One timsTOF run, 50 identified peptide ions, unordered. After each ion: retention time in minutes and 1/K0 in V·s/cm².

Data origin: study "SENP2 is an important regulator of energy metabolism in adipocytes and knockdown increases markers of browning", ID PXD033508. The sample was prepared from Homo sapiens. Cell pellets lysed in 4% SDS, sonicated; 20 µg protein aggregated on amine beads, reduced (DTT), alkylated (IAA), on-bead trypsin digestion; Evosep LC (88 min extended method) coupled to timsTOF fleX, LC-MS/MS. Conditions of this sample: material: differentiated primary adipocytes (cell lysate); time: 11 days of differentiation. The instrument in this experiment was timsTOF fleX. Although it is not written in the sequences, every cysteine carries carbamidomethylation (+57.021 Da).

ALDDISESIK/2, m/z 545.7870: 24.7 min, 1/K0 0.859
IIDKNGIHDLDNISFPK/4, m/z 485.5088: 37.7 min, 1/K0 0.829
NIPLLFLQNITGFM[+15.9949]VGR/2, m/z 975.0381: 80.3 min, 1/K0 1.145
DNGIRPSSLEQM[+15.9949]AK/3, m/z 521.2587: 11.2 min, 1/K0 0.778
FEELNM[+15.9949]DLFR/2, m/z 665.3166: 44.9 min, 1/K0 0.955
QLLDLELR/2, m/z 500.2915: 45.6 min, 1/K0 0.841
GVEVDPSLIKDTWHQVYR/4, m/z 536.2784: 48.8 min, 1/K0 0.839
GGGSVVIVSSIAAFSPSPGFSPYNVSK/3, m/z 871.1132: 69.5 min, 1/K0 0.951
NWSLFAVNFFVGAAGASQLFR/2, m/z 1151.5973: 81.0 min, 1/K0 1.269
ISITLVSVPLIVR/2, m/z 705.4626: 72.1 min, 1/K0 0.990
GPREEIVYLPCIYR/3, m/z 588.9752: 45.8 min, 1/K0 0.805
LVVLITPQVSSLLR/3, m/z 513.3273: 70.3 min, 1/K0 0.820
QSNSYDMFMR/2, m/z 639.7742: 33.5 min, 1/K0 0.908
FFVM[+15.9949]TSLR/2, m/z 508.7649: 32.5 min, 1/K0 0.864
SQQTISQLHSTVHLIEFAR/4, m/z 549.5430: 41.1 min, 1/K0 0.846
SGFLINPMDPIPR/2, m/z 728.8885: 59.8 min, 1/K0 0.959
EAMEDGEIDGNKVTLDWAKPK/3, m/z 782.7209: 34.4 min, 1/K0 1.029
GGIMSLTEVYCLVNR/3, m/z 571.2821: 74.5 min, 1/K0 0.811
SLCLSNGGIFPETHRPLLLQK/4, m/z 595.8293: 44.4 min, 1/K0 0.864
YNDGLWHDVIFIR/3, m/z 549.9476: 60.7 min, 1/K0 0.824
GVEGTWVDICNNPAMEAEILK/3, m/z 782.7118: 62.7 min, 1/K0 0.901
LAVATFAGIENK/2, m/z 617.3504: 37.1 min, 1/K0 0.913
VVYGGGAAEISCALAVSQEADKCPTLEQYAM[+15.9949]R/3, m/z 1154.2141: 57.1 min, 1/K0 1.098
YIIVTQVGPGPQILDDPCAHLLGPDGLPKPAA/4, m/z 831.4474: 66.4 min, 1/K0 0.936
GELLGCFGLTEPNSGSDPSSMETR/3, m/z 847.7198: 51.8 min, 1/K0 0.939
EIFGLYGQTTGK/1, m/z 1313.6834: 36.7 min, 1/K0 1.546
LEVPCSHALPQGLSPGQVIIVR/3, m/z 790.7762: 48.1 min, 1/K0 0.930
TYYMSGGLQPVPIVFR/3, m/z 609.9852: 60.7 min, 1/K0 0.787
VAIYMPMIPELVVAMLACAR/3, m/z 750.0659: 81.7 min, 1/K0 0.981
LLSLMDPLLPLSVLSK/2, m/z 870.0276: 80.6 min, 1/K0 1.117
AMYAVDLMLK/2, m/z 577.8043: 51.8 min, 1/K0 0.884
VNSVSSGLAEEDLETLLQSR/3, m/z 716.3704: 70.0 min, 1/K0 0.920
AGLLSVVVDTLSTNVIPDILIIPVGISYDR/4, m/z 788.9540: 82.1 min, 1/K0 1.035
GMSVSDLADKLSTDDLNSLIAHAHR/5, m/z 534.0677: 60.8 min, 1/K0 0.770
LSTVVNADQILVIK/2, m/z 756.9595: 50.3 min, 1/K0 1.025
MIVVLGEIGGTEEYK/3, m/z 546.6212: 50.9 min, 1/K0 0.863
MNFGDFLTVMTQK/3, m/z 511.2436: 78.7 min, 1/K0 0.779
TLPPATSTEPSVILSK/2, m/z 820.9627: 31.0 min, 1/K0 1.043
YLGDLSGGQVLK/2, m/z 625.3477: 32.5 min, 1/K0 0.921
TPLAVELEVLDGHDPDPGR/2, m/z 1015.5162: 53.6 min, 1/K0 1.203
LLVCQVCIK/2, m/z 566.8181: 31.3 min, 1/K0 0.903
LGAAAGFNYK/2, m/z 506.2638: 19.0 min, 1/K0 0.825
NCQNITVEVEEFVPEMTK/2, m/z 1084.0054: 67.8 min, 1/K0 1.171
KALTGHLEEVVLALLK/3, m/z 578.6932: 74.9 min, 1/K0 0.864
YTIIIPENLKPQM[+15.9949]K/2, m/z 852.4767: 36.5 min, 1/K0 1.108
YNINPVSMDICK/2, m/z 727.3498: 37.1 min, 1/K0 0.959
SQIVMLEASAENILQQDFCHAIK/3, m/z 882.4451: 79.4 min, 1/K0 1.052
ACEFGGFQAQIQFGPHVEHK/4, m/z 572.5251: 40.1 min, 1/K0 0.787
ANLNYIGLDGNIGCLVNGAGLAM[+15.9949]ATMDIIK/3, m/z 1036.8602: 79.9 min, 1/K0 1.202
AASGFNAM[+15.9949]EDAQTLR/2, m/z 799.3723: 19.0 min, 1/K0 1.023